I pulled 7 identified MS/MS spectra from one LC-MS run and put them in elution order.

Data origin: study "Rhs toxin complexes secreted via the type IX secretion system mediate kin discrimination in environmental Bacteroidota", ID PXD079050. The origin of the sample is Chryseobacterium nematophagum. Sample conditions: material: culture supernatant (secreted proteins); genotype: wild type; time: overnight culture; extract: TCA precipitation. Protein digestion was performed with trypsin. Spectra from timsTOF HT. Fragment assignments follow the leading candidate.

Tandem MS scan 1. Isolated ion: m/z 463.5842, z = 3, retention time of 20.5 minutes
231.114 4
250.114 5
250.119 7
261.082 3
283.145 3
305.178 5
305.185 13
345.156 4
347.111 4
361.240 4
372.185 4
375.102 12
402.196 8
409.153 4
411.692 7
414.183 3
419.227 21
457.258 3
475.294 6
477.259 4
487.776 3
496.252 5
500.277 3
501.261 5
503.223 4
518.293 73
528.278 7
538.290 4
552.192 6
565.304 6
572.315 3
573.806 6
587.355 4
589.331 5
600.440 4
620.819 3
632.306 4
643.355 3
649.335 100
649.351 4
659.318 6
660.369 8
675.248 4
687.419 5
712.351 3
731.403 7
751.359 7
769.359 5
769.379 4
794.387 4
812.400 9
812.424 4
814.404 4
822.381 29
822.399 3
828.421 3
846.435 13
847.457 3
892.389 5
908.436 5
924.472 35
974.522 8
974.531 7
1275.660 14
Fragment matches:
  361.240 y3
  475.294 y4
  487.776 y9^2
  538.290 y10^2
  565.304 y11-17^2
  572.315 y5-17
  573.806 y11^2
  589.331 y5
  660.369 y6
  712.351 b7-17
  731.403 y7
  828.421 y8-18
  846.435 y8
  974.522 y9
  1275.660 y12
Peptide call: LEATKDAANNTLK
Match confidence: near certain
Close rivals: none close
Monoisotopic mass: 1387.7307 Da; Error: +0.0 ppm; From protein: Streptolysin O (D1632_04100, A0A3M7LEK3); Position in protein: 516-528; Order not shown by the fragments: T11-K13
Likely co-fragmented peptide: NYMVNSAK (2+), giving y3 305.185, b3 409.153, y4 419.227, y5 518.293, y6 649.335, y7 812.400

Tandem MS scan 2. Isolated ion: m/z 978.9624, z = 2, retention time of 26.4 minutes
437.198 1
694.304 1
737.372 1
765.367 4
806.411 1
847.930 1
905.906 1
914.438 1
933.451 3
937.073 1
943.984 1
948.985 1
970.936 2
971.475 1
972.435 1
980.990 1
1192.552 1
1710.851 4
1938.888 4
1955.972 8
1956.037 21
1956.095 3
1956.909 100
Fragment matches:
  737.372 a6
  765.367 b6
  806.411 y6
  905.906 b14^2
  1192.552 y9
  1710.851 y13
  1956.909 parent
Peptide call: MDNKYIEEQKEIC[+57.0215]EK
Match confidence: very likely
Close rivals: none close
Monoisotopic mass: 1955.8969 Da; Error: +6.8 ppm; From protein: Imm33-like domain-containing protein (D1632_08795, A0A3M7LDY5); Position in protein: 1-15; Order not shown by the fragments: M1-D2, N3-I6, E7-Q9, K10-E14

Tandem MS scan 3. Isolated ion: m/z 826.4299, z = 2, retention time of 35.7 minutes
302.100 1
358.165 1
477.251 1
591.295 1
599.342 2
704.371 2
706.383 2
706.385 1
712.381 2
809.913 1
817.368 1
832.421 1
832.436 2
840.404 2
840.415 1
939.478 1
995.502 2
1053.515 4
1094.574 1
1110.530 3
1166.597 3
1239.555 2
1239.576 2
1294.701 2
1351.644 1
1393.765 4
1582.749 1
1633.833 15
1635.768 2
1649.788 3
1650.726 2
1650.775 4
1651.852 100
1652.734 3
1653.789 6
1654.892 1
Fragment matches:
  358.165 b3
  599.342 b5
  840.404 y7
  939.478 y8
  1053.515 y9
  1166.597 y10
  1294.701 y11
  1393.765 y12
  1651.852 parent
Peptide call: EEVKINVFDMSGKR
Match confidence: very likely
Close rivals: none close
Monoisotopic mass: 1650.8399 Da; Error: +3.2 ppm; Order not shown by the fragments: F8-R14

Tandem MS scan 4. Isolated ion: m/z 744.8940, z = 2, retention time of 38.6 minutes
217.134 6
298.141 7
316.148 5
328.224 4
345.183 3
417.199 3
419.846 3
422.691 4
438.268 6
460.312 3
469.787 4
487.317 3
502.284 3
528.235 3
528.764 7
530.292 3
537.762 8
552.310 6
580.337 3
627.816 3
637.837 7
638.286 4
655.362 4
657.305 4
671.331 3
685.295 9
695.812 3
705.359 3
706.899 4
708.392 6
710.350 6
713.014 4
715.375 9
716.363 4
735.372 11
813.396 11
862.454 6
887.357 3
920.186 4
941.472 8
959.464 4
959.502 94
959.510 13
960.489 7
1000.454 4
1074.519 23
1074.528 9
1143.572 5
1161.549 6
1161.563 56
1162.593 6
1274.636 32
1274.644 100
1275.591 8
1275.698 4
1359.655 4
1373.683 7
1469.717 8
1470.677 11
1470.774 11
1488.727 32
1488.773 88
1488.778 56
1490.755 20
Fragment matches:
  328.224 b3
  438.268 y3
  528.764 y8-18^2
  530.292 b5
  537.762 y8^2
  552.310 y4
  685.295 int(PFYNY)
  715.375 y5
  813.396 int(PFYNYK)
  862.454 y6
  959.502 y7
  1074.528 y8
  1161.563 y9
  1274.644 y10
  1488.778 parent
Peptide call: TILSDPFYNYKK
Match confidence: near certain
Close rivals: none close
Monoisotopic mass: 1487.7660 Da; Error: +5.0 ppm; Order not shown by the fragments: T1-I2, Y10-K12

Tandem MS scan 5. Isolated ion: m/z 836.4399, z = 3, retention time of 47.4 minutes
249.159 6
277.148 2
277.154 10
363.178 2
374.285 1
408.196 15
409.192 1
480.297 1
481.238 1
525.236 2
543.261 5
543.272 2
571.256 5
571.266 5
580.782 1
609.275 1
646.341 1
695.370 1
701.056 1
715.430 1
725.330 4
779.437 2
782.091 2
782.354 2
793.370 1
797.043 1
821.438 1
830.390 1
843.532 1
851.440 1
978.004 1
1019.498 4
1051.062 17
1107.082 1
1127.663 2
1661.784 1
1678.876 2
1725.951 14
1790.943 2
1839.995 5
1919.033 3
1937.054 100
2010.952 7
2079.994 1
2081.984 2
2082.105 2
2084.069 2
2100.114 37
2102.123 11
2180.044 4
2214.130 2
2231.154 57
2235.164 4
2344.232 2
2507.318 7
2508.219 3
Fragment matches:
  249.159 a2
  277.154 b2
  408.196 b3
  481.238 int(PNPAT)
  543.261 a4
  571.256 b4
  715.430 y6
  779.437 y13^2
  782.354 b6
  843.532 y7
  1107.082 y19-18^2
  1127.663 y9
  1725.951 y15
  1839.995 y16
  1919.033 y17-18
  1937.054 y17
  2082.105 y18-18
  2100.114 y18
  2214.130 y19-17
  2231.154 y19
  2344.232 y20
Peptide call: YIMYPNPATETVHFKNIDLIK
Match confidence: near certain
Close rivals: none close
Monoisotopic mass: 2506.2930 Da; Error: +1.9 ppm; From protein: T9SS C-terminal target domain-containing protein (D1632_17135, A0A3M7L7G4); Position in protein: 183-203; Order not shown by the fragments: P7-A8, T9-V12, H13-F14, N16-K21

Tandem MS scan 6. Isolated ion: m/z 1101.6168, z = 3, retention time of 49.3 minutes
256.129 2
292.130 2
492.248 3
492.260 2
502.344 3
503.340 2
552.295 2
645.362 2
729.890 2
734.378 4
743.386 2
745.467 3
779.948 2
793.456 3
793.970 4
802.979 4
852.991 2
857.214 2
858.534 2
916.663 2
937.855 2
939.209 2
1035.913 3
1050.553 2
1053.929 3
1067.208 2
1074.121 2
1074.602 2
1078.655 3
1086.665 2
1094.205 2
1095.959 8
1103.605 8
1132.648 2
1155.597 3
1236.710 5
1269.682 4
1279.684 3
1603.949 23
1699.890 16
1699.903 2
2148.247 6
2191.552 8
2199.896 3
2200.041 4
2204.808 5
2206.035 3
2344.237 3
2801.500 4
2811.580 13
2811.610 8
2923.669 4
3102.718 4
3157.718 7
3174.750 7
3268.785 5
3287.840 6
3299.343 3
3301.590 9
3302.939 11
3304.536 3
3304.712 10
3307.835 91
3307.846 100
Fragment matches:
  256.129 int(TPG)
  492.248 b4
  502.344 y4
  645.362 int(PGTYIL)
  734.378 b13-18^2
  743.386 b13^2
  745.467 y6
  793.456 y14-18^2
  793.970 y14-17^2
  852.991 y15^2
  858.534 y7
  1050.553 b19-18^2
  1074.121 y19^2
  1095.959 parent-17^3
  1236.710 y22^2
  1269.682 b11
  1279.684 b23^2
  1603.949 y14
  1699.890 b15
  2344.237 b21
  2801.500 b25
  2811.580 y25
  3102.718 y27
Peptide call: SIYQPNKPIDISELTPGTYILTIKDKNIK
Match confidence: very likely
Close rivals: none close
Monoisotopic mass: 3301.8173 Da; Error: +3.4 ppm; From protein: Aminopeptidase N (D1632_13225, A0A3M7L965); Position in protein: 609-637; Order not shown by the fragments: S1-I2, Y3-Q4, P5-K7, P8-D10, S12-E13, P16-L21, K24-D25, K26-K29

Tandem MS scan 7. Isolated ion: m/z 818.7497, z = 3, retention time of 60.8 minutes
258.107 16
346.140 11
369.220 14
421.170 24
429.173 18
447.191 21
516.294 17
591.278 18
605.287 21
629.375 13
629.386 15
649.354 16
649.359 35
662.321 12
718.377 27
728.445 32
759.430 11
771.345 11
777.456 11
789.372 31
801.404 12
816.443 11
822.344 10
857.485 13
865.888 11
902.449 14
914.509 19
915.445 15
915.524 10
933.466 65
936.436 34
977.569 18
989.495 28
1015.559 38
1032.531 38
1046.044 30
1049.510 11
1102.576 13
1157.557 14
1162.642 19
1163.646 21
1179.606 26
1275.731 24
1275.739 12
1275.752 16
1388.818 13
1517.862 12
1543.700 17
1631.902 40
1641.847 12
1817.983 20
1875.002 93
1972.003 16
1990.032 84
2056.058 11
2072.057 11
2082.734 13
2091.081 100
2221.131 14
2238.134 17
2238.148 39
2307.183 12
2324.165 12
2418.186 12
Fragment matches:
  346.140 b3-18
  447.191 b4-18
  649.354 y5
  759.430 y13^2
  777.456 y6
  977.569 y8
  1046.044 y18^2
  1162.642 y10
  1163.646 y10 13C
  1275.731 y11
  1388.818 y12
  1517.862 y13
  1631.902 y14
  1817.983 y15
  1875.002 y16
  1990.032 y17
  2091.081 y18
  2221.131 y19-17
  2238.148 y19
  2307.183 y20-18
Peptide call: ESFTDGWNEILGQSLKPYLEK
Match confidence: near certain
Close rivals: none close
Monoisotopic mass: 2453.2115 Da; Error: +6.4 ppm; From protein: SRPBCC domain-containing protein (D1632_08890, A0A3M7LAE9); Position in protein: 120-140; Order not shown by the fragments: E1-S2, G12-Q13, S14-L15, P17-K21
Likely co-fragmented peptide: DAAYVAAQNGTIVFVNTLDGSAAGK (3+), giving b3 258.107, b4 421.170, b6 591.278, y7 605.287, y8 718.377, y10 933.466, y11 1032.531, y12 1179.606